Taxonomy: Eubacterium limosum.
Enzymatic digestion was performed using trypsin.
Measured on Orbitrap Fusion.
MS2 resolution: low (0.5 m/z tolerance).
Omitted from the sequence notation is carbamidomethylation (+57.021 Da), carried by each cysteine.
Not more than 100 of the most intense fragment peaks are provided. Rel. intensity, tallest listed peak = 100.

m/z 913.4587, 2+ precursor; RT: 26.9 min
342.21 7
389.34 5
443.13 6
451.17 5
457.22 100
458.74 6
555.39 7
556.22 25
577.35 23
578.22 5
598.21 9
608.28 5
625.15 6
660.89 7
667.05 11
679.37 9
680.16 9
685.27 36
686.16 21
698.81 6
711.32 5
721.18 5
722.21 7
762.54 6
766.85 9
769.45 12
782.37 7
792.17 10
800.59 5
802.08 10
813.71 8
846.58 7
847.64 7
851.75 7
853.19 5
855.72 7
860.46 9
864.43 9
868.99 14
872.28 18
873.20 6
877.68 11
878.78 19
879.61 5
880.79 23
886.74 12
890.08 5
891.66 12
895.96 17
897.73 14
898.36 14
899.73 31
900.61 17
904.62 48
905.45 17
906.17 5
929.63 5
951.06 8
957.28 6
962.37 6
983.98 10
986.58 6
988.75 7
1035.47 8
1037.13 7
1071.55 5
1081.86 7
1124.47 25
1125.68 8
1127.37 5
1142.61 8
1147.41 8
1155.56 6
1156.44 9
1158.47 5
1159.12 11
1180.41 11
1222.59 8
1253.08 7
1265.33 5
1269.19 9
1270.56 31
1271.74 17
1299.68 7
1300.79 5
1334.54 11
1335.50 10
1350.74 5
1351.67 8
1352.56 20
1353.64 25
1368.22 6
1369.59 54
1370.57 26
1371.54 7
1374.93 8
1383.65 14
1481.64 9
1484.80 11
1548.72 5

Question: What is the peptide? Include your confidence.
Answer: QNVTIDEQNVEVPNAR
Estimated confidence: very strong, 99%

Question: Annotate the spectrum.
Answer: y4 = 457.22, y6 +EV = 685.27, y8 +NV = 898.36, y10 +EQ = 1155.56, y11 +D = 1270.56, y12 +I = 1383.65, y13 +T = 1484.80, b4 = 443.13, b12 = 1369.59, b7-H2O = 782.37, b10-NH3 = 1124.47, b12-H2O = 1351.67, b12-NH3 = 1352.56, y5 or b5 = 556.22, precursor-H2O 2+ = 904.62, y6 iso1 = 686.16, y11 iso1 = 1271.74, b12 iso1 = 1370.57

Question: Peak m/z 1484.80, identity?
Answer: You are looking at y13 at m/z 1484.80, which corresponds to the last 13 residues (TIDEQNVEVPNAR), charge 1+.

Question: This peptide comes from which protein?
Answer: G5 domain-containing protein (B2M23_10575, A0AAC9W3D7), residues 182 to 197; it is shared, with other genes numbering 1.